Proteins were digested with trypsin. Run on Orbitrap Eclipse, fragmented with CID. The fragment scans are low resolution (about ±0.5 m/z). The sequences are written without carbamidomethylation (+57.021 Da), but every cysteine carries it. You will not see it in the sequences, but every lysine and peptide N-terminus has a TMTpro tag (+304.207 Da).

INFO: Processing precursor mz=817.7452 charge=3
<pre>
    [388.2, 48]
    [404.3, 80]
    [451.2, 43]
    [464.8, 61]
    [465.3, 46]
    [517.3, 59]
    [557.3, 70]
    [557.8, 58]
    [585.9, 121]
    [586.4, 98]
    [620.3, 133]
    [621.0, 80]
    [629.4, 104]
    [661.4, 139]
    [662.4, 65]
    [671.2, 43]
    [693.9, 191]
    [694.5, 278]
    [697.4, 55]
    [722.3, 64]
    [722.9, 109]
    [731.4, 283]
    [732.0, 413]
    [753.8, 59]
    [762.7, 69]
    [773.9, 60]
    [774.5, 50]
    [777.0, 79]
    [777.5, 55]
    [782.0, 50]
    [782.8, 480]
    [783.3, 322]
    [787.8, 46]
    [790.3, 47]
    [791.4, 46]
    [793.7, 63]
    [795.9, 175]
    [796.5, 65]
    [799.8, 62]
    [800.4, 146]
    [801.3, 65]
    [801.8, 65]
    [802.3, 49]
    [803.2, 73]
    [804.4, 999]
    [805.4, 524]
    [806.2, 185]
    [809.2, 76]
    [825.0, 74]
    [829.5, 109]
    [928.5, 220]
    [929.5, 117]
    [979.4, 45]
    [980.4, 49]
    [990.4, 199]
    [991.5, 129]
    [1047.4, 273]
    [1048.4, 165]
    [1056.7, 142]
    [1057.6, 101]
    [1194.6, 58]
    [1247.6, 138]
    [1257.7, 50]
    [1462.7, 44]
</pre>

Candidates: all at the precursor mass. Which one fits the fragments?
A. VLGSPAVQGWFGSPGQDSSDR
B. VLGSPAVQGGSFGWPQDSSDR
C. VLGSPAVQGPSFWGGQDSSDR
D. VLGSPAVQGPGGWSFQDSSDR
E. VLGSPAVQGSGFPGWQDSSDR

Answer: B, VLGSPAVQGGSFGWPQDSSDR. Matched b and y fragment ions: 7 for A, 12 for B, 8 for C, 8 for D and 10 for E.

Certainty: near certain, 99%
Labelled peaks: y7 804.4 | y8 990.4 | y9 1047.4 | y10 1194.6 | b1 404.3 | b2 517.3 | b4 661.4 | b6 829.5 | b7 928.5 | b8 1056.7 | b10(2+) 585.9 | b11 1257.7 | b11(2+) 629.4 | b13(2+) 731.4 | b11-H2O(2+) 620.3 | b12-H2O(2+) 693.9 | b13-H2O(2+) or b13-NH3(2+) 722.9 | b4 iso1 662.4 | y7 iso1 805.4 | b7 iso1 929.5 | y8 iso1 991.5 | y9 iso1 1048.4 | b8 iso1 1057.6